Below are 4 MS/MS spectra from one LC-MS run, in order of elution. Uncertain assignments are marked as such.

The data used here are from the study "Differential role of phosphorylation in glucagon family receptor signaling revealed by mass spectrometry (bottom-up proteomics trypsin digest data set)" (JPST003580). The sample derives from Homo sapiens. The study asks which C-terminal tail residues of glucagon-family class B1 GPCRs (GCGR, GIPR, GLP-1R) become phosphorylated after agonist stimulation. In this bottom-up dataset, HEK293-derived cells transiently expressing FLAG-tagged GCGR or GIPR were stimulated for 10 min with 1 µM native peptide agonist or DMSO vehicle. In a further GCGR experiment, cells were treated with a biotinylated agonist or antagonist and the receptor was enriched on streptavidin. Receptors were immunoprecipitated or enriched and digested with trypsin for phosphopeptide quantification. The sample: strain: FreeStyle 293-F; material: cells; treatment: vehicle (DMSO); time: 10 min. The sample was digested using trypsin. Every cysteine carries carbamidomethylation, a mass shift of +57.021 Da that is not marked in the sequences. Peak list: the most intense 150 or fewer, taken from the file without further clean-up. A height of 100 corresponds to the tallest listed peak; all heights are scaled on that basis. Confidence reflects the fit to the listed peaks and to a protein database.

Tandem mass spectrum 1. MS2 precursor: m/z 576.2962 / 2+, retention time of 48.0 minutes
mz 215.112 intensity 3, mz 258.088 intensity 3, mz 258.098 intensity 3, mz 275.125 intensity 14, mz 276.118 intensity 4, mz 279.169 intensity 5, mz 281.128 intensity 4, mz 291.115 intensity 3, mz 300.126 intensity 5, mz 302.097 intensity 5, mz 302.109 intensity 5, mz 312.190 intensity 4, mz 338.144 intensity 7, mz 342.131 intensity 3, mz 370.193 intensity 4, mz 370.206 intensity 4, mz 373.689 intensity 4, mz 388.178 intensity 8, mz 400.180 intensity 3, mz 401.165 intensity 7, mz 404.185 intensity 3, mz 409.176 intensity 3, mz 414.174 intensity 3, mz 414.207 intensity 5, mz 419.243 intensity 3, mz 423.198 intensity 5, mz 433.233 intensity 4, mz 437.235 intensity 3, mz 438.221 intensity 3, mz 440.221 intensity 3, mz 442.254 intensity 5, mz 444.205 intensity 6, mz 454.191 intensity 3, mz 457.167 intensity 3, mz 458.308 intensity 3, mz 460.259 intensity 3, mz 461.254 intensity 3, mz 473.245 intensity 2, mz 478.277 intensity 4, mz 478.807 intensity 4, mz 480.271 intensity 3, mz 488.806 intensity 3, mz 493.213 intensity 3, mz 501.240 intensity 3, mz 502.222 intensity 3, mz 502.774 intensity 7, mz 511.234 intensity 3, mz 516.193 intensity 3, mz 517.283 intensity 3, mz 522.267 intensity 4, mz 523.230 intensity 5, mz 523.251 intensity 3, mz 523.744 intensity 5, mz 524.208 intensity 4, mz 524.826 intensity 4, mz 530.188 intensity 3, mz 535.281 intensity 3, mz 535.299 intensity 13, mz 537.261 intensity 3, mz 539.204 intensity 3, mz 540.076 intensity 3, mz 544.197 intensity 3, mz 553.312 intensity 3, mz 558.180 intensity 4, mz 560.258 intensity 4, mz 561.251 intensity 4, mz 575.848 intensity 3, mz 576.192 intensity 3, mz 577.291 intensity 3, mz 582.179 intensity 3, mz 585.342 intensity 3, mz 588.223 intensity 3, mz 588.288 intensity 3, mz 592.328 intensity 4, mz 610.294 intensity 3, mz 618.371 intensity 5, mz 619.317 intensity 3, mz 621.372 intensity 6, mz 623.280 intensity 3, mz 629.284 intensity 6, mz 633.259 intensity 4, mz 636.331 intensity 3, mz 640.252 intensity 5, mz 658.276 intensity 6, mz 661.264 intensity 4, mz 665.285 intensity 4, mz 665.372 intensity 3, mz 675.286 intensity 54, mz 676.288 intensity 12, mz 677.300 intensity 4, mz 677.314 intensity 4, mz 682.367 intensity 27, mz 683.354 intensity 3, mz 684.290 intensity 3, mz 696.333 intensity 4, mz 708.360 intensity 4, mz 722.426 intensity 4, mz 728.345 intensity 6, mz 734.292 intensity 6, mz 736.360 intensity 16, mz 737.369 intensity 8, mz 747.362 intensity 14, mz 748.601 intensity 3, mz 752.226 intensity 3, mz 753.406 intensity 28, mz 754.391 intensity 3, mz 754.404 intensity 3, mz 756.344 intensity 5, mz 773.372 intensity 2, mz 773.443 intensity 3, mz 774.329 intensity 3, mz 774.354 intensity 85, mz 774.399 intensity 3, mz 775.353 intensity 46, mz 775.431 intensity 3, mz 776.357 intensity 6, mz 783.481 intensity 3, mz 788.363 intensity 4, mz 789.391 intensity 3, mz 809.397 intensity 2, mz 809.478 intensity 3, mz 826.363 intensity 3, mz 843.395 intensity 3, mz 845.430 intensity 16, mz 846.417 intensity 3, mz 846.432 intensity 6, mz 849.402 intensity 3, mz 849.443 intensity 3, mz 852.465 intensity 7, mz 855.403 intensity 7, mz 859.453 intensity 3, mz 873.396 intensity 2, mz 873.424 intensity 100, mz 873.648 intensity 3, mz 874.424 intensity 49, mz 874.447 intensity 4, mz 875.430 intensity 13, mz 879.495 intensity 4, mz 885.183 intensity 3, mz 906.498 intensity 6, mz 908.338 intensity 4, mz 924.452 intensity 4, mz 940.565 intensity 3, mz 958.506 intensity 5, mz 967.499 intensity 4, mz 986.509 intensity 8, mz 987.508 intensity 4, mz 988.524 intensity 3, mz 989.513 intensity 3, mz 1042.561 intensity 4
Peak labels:
- 279.169: y2 +LF
- 592.328: y5 +DVV
- 275.125: b2 +HH
- 560.258: b5 +LGD
- 675.286: b6 +D
- 338.144: b6 2+
- 774.354: b7 +V
- 873.424: b8 +V
- 986.509: b9 +L
- 859.453: y8-H2O
- 370.193: b3-H2O
- 756.344: b7-H2O
- 855.403: b8-H2O
- 845.430: a8
- 958.506: a9
- 401.165: int LGDD
- 423.198: int HLGD
- 676.288: b6 isotope
- 775.353: b7 isotope
- 776.357: b7 2nd isotope
- 846.432: a8 isotope
- 874.424: b8 isotope
- 875.430: b8 2nd isotope
- 987.508: b9 isotope
Leading candidate: HHLGDDVVLF, 98%
Chemical formula: C53H78N14O15; Share of listed intensity explained: 47%; Taxon: Homo sapiens; Stretches of unproven order: L3-D5

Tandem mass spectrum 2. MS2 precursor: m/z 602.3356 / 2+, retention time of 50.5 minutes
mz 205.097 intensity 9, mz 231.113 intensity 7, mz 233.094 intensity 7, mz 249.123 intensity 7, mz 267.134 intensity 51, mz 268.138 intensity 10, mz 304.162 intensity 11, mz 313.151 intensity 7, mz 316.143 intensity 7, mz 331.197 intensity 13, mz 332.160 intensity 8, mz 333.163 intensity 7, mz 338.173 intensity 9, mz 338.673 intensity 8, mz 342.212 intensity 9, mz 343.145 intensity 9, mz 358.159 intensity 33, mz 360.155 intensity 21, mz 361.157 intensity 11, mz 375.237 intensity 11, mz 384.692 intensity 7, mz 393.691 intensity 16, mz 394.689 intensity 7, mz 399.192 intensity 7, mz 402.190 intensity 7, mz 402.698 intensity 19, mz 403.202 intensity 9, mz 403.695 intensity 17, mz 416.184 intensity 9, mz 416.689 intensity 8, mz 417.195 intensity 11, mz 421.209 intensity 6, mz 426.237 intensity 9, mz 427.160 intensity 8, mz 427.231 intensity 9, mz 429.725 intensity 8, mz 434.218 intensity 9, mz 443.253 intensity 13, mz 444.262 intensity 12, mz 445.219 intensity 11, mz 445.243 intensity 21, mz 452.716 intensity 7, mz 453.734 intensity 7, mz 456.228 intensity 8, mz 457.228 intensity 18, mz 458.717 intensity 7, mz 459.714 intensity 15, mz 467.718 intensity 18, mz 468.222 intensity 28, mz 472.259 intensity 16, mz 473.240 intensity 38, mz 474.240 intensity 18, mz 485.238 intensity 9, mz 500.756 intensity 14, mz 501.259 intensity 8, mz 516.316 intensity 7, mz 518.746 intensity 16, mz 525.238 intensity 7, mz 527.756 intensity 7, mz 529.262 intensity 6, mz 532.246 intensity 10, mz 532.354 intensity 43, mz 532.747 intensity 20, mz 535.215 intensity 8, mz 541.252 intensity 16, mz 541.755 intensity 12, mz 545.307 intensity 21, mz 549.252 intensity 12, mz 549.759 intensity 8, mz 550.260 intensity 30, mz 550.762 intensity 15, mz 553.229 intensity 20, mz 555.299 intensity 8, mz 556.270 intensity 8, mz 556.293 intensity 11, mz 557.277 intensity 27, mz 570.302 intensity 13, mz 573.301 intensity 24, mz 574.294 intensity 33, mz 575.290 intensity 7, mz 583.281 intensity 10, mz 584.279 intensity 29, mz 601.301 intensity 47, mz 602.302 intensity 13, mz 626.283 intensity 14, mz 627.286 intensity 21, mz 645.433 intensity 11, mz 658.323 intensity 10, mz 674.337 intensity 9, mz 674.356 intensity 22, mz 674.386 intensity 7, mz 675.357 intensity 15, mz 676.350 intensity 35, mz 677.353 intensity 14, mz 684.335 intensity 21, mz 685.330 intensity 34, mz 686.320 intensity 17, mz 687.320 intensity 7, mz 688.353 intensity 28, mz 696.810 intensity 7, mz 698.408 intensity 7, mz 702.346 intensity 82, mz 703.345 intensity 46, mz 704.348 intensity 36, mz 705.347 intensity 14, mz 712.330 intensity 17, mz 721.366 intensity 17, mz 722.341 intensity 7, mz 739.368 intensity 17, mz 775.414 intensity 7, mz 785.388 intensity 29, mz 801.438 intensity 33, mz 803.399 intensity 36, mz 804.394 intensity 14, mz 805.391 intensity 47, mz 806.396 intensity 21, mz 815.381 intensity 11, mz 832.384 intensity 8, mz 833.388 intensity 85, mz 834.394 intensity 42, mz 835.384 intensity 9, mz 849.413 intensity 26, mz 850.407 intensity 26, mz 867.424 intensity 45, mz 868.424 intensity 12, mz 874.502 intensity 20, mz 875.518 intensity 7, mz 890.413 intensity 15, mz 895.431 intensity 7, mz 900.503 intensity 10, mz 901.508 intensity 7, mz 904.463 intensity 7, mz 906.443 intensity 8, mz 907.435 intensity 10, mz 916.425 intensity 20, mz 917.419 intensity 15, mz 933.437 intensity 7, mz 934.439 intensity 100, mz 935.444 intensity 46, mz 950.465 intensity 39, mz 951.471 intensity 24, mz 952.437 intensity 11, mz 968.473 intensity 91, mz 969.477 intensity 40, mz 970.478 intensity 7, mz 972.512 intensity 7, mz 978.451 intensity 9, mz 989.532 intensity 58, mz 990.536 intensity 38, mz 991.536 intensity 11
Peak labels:
- 331.197: y3 +KPS
- 688.353: y6 +DEI
- 801.438: y7 +L
- 900.503: y8 +V
- 205.097: b2 +FG
- 304.162: b3 +V
- 516.316: b5 +VL
- 556.293: y5-NH3
- 901.508: y8 isotope
Leading candidate: FGVVLDEIKPS, 60%

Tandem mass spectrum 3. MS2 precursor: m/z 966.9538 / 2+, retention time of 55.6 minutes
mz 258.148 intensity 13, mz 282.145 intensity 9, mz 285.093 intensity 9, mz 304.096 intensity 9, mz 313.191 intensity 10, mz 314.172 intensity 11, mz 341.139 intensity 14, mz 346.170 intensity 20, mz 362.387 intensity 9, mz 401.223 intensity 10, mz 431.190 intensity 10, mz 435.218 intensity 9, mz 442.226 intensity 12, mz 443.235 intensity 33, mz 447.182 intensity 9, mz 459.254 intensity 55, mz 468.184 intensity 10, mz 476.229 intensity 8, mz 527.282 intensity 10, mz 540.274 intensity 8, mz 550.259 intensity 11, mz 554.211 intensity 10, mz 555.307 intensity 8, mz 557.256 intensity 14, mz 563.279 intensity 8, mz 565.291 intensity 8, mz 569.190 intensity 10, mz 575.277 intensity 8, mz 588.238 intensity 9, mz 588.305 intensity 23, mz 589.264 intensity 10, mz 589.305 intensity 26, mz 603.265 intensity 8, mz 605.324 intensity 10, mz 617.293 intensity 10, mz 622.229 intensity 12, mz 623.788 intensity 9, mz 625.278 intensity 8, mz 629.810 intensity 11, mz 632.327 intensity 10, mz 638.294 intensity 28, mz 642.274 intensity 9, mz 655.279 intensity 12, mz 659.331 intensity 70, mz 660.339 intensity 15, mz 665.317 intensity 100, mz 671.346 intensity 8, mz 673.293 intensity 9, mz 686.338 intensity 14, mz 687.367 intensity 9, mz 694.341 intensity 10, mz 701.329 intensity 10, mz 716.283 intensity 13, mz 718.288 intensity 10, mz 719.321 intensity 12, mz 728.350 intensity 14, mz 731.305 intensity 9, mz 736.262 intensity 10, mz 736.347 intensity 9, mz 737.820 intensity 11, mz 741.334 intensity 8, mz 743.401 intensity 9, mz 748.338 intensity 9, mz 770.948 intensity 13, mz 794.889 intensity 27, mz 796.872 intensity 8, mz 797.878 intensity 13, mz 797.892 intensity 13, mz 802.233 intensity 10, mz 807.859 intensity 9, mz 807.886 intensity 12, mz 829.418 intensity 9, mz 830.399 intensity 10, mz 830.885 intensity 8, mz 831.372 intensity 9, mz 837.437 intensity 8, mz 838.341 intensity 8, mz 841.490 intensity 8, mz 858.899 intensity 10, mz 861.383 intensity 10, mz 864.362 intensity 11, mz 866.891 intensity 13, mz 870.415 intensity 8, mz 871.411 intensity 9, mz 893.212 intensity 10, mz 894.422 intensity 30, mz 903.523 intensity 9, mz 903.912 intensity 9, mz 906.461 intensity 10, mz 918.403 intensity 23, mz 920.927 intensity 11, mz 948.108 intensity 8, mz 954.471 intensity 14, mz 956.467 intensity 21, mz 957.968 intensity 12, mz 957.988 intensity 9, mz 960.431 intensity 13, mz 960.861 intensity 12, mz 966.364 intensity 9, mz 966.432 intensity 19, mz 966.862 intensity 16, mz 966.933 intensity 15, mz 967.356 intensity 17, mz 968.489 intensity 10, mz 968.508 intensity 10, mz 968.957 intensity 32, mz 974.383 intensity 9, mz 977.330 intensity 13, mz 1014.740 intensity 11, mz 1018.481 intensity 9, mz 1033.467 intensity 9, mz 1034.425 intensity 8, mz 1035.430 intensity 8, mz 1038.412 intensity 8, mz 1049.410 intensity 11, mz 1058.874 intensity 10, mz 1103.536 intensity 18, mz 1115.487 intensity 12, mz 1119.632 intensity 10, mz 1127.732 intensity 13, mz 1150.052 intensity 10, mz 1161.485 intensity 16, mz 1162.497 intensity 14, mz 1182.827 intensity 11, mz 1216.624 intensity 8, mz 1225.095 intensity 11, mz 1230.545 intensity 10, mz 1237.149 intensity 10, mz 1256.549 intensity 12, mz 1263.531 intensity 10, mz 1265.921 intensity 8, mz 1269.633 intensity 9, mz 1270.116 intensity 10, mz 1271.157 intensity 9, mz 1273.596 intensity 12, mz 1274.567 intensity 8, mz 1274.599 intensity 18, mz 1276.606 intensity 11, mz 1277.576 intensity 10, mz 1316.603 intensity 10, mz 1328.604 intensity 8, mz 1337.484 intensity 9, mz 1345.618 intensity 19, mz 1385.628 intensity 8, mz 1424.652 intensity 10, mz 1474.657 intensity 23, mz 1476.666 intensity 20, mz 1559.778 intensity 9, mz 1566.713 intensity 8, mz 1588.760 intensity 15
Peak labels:
- 346.170: y3 +QAQ
- 459.254: y4 +L
- 588.305: y5 +E
- 659.331: y6 +A
- 603.265: b6
- 718.288: b7 +D
- 831.372: b8 +L
- 918.403: b9 +S
- 1161.485: b11 +DQ
- 1274.599: b12 +I
- 1345.618: b13 +A
- 1474.657: b14 +E
- 442.226: y4-NH3
- 282.145: b3-H2O
- 1256.549: b12-H2O
- 1328.604: b13-NH3
- 957.968: p-H2O 2+
- 314.172: int IAE
- 660.339: y6 isotope
- 1162.497: b11 isotope
Leading candidate: LEGDSTDLSDQIAELQAQ, 80%

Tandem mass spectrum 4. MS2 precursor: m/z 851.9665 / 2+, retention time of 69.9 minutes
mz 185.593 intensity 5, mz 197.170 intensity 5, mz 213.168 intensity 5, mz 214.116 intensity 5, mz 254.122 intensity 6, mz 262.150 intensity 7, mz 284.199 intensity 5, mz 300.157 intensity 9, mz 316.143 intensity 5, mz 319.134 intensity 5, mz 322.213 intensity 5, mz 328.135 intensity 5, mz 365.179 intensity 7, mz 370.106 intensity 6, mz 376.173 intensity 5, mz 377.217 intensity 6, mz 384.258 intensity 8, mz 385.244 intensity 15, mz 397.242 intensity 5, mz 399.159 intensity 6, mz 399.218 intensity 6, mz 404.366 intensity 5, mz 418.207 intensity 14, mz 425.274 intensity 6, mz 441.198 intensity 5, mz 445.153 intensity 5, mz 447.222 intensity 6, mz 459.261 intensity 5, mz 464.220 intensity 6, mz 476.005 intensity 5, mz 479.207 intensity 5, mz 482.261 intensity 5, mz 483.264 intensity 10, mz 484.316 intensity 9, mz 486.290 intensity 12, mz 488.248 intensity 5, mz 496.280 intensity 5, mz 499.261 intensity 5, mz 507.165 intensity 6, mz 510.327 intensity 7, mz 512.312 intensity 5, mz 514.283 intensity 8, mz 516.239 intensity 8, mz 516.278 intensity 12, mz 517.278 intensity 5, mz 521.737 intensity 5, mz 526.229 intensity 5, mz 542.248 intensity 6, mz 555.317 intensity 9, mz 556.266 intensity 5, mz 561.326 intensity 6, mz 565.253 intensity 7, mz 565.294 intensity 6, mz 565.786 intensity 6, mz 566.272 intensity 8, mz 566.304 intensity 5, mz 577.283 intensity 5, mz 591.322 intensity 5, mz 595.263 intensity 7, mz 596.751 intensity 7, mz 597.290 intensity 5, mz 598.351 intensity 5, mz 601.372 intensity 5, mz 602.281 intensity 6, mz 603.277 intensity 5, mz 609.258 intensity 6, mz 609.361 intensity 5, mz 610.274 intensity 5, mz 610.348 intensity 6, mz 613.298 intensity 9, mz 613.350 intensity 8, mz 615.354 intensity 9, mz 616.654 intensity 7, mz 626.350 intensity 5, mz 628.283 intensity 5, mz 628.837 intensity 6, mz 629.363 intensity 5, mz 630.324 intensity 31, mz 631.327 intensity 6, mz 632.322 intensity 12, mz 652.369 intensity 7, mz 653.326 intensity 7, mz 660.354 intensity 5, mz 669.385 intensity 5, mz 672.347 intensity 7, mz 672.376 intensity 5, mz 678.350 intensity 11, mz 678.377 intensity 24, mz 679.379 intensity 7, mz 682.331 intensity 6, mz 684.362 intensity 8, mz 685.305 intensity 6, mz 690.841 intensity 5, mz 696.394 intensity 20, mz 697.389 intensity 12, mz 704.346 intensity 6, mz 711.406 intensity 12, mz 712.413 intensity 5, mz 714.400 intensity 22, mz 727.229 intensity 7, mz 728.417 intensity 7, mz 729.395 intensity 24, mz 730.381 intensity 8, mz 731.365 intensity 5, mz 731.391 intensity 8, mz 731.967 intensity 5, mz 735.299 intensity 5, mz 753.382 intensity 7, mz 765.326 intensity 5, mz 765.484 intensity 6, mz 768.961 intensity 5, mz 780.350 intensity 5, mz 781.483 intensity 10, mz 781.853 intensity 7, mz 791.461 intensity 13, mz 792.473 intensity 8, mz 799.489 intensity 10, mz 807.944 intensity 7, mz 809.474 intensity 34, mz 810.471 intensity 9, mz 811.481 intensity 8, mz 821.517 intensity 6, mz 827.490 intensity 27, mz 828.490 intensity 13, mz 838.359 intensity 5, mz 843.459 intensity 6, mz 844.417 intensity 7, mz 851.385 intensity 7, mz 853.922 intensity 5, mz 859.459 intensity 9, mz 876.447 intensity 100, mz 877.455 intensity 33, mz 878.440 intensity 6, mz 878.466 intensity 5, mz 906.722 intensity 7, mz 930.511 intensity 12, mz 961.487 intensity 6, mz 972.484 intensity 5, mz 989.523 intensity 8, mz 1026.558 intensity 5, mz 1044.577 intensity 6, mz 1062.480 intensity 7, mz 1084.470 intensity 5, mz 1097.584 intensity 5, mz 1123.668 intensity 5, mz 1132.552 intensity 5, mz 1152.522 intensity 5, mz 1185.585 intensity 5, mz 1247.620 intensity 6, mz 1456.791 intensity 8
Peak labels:
- 565.253: y5
- 678.350: y6 +I
- 876.447: y8 +PT
- 989.523: y9 +I
- 300.157: b3 +LGE
- 512.312: b5 +IV
- 613.350: b6 +T
- 714.400: b7 +T
- 827.490: b8 +I
- 1456.791: b14
- 972.484: y9-NH3
- 696.394: b7-H2O
- 809.474: b8-H2O
- 799.489: a8
- 843.459: p-NH3 2+
- 399.218: int GEIV
- 418.207: int GFNV
- 425.274: int IPTI
- 516.278: int PTIGF
- 630.324: int PTIGFN
- 517.278: int PTIGF isotope
- 631.327: int PTIGFN isotope
- 810.471: b8-H2O isotope
- 811.481: b8-H2O 2nd isotope
- 828.490: b8 isotope
- 877.455: y8 isotope
Leading candidate: LGEIVTTIPTIGFNVE, 85%
Chemical formula: C78H127N17O25; Share of listed intensity explained: 34%; Stretches of unproven order: L1-E3, I4-V5, P9-T10, G12-N14, V15-E16